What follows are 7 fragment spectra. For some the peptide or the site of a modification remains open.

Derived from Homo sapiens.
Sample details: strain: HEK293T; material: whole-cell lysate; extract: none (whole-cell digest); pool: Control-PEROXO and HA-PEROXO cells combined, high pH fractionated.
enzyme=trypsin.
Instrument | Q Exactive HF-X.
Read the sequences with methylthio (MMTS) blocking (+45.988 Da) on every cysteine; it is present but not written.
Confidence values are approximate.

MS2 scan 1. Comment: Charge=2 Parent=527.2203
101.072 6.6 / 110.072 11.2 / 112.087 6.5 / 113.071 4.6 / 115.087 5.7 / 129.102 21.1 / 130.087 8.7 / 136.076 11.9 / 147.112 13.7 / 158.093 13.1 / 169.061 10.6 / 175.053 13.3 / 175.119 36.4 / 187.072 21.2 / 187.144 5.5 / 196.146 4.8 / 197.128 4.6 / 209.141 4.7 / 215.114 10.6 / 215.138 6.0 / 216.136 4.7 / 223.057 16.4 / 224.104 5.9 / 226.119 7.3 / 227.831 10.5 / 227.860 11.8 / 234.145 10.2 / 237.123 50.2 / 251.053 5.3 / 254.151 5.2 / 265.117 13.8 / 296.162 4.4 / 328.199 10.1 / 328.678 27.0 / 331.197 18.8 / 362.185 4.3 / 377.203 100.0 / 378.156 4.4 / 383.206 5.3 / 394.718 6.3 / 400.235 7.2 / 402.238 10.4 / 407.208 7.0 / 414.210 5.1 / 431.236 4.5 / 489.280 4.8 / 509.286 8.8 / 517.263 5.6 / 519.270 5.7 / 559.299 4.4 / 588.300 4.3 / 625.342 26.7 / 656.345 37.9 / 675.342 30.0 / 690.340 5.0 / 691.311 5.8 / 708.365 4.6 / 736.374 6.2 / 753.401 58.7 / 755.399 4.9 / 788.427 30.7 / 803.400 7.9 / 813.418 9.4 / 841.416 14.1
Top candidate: TCNTADAPSK (confidence 0.90)
Intensity explained: 15%; Precursor neutral mass: 1052.426 Da; Specificity: one end was not made by the enzyme; Residues whose order the peaks leave open: T1-C2, N3-T4
Peak identities: y1-H2O = 129.102; y1-NH3 = 130.087; y1 = 147.112; y2-H2O = 216.136; a2 = 223.057; y2 = 234.145; b2 = 251.053; y3 = 331.197; y4 = 402.238; y5 = 517.263; y6 = 588.300; y8 = 803.400

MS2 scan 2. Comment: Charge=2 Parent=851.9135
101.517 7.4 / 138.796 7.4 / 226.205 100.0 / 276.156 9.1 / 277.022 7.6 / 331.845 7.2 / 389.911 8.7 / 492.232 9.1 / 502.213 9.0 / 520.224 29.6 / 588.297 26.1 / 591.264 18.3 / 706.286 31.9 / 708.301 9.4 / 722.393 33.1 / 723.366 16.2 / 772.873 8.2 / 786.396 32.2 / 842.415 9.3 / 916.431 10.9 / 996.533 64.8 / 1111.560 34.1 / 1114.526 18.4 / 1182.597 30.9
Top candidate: SAVCIADPLPTPSQEK via the M+1 peak (confidence 0.90)
Intensity explained: 60%; Precursor neutral mass: 1701.812 Da (M+1 peak); Residues whose order the peaks leave open: S1-I5, P8-L9, P10-T11, P12-Q14, E15-K16
Peak identities: y2 = 276.156; a5 = 492.232; b5-H2O = 502.213; b5 = 520.224; y5 = 588.297; b6 = 591.264; b7 = 706.286; y7 = 786.396; b9 = 916.431; y9 = 996.533; y10 = 1111.560; b11 = 1114.526; y11 = 1182.597

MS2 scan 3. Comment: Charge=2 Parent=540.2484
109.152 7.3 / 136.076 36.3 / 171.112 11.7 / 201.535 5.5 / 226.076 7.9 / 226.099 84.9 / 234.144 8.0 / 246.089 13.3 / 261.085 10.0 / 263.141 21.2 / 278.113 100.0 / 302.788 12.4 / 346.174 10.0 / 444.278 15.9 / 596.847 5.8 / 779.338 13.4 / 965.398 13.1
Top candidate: LGEGCEPISK via the M+1 peak (confidence 0.99)
Intensity explained: 16%; Precursor neutral mass: 1078.482 Da (M+1 peak); Residues whose order the peaks leave open: G4-E6, P7-I8, S9-K10
Peak identities: b2 = 171.112; y2 = 234.144; y4 = 444.278; y7 = 779.338; y9 = 965.398

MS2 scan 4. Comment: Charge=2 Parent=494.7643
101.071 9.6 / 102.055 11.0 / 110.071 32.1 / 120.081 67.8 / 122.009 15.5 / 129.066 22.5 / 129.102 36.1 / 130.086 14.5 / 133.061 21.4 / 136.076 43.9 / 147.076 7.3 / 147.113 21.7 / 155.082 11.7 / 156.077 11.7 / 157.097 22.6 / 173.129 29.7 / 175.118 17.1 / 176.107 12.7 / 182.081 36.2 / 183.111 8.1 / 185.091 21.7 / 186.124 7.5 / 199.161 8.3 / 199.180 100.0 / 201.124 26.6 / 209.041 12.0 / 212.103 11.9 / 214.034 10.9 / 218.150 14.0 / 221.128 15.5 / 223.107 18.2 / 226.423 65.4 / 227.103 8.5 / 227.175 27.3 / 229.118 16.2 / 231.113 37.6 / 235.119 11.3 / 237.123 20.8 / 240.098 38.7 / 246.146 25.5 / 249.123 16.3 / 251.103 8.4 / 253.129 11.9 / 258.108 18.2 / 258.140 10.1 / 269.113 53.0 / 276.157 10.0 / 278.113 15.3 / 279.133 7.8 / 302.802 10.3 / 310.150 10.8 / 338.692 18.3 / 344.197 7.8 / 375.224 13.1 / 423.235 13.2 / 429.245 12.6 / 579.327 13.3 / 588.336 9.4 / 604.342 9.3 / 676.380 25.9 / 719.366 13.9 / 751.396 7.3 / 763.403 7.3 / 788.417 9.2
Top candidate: GAPSPGVLGPH (confidence 0.90)
Intensity explained: 15%; Precursor neutral mass: 987.514 Da; Specificity: one end was not made by the enzyme; Residues whose order the peaks leave open: G1-A2, G6-V7
Peak identities: a2 = 101.071; immonium H = 110.071; b2 = 129.066; y1 = 156.077; y2-H2O = 235.119; y2 = 253.129; y3 = 310.150; y7²⁺ = 338.692; y4 = 423.235; y6 = 579.327; y7 = 676.380; y8 = 763.403

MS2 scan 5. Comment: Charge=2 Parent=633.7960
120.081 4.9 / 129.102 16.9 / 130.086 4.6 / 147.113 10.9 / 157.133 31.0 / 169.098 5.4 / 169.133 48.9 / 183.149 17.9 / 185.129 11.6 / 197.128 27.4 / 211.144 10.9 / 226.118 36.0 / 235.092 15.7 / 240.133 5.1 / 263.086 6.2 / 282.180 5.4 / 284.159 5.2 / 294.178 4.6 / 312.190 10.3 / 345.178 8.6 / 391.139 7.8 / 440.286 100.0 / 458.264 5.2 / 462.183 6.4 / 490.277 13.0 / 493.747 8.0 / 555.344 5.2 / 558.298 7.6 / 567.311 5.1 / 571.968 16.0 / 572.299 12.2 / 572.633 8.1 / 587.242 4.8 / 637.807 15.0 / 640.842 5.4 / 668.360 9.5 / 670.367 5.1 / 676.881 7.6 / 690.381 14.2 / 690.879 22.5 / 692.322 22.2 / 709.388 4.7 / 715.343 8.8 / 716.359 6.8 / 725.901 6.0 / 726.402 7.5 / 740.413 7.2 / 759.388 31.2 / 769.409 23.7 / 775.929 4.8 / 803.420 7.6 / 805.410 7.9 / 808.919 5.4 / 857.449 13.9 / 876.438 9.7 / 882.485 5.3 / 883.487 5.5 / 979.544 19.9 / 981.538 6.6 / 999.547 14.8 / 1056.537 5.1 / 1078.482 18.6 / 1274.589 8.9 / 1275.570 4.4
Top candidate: CIQALPEFDGK (confidence 0.75); or other (confidence 0.25)
Precursor neutral mass: 1265.577 Da
Peak identities: immonium F = 120.081; y1-H2O = 129.102; y1-NH3 = 130.086; y1 = 147.113; a2 = 235.092; b2 = 263.086; b3 = 391.139; b4 = 462.183; y9-H2O²⁺ = 493.747; y6 = 692.322; y7 = 805.410; y8 = 876.438

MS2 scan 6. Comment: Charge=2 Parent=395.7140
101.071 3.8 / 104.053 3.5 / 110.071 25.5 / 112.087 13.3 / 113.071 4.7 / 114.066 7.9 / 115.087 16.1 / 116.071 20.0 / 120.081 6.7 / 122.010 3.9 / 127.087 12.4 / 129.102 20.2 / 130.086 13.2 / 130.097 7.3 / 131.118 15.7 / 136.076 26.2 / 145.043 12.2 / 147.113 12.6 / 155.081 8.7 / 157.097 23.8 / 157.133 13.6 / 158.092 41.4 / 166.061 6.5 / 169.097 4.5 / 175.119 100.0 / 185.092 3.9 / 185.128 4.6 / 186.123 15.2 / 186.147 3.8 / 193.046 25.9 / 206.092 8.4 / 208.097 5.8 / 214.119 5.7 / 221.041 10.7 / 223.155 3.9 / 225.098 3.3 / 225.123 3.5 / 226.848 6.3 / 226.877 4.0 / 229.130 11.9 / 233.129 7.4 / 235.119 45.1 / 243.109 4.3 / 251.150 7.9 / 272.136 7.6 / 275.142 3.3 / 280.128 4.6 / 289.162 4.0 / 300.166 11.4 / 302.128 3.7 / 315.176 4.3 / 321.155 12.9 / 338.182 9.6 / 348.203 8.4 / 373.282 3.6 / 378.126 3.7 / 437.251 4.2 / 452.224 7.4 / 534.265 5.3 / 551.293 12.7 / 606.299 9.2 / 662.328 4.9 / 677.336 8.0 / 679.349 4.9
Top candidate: IAGPYNR (confidence 0.99)
Intensity explained: 32%; Precursor neutral mass: 789.413 Da; Specificity: one end was not made by the enzyme; Residues whose order the peaks leave open: none
Peak identities: immonium R-NH3 = 112.087; immonium Y = 136.076; a2 = 157.133; y1-NH3 = 158.092; y1 = 175.119; b2 = 185.128; y2-NH3 = 272.136; y4²⁺ = 275.142; y2 = 289.162; y3 = 452.224; y5 = 606.299; y6 = 677.336

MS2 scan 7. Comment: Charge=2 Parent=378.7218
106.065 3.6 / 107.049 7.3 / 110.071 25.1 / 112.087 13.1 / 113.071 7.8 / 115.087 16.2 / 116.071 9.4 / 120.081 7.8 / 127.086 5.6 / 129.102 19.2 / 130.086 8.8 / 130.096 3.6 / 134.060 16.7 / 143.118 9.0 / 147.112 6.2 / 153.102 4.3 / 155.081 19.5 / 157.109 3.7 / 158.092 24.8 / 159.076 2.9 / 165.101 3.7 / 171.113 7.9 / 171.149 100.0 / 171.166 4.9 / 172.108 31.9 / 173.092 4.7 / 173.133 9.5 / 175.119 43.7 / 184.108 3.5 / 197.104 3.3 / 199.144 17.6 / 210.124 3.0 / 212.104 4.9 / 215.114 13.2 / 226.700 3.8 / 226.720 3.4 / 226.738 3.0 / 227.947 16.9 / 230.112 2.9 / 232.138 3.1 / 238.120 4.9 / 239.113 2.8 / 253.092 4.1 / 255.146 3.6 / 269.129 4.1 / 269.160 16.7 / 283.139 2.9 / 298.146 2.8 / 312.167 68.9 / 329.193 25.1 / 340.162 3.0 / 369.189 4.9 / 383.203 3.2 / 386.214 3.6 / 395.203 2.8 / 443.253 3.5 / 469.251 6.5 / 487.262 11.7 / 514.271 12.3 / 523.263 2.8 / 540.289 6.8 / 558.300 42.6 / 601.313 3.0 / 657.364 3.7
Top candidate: VVAGTPGR (confidence 0.98)
Intensity explained: 59%; Precursor neutral mass: 755.429 Da; Specificity: one end was not made by the enzyme; Residues whose order the peaks leave open: G4-T5
Peak identities: immonium R-NH3 = 112.087; internal PG-CO = 127.086; internal VA-CO = 143.118; internal PG = 155.081; y1-H2O = 157.109; y1-NH3 = 158.092; internal GT = 159.076; internal VA = 171.113; a2 = 171.149; y1 = 175.119; b2 = 199.144; internal AGT-H2O = 212.104; y2-NH3 = 215.114; internal AGT = 230.112; y2 = 232.138; y3-NH3 = 312.167; y3 = 329.193; y5-H2O = 469.251; y5 = 487.262; y6-H2O = 540.289; y6 = 558.300; y7 = 657.364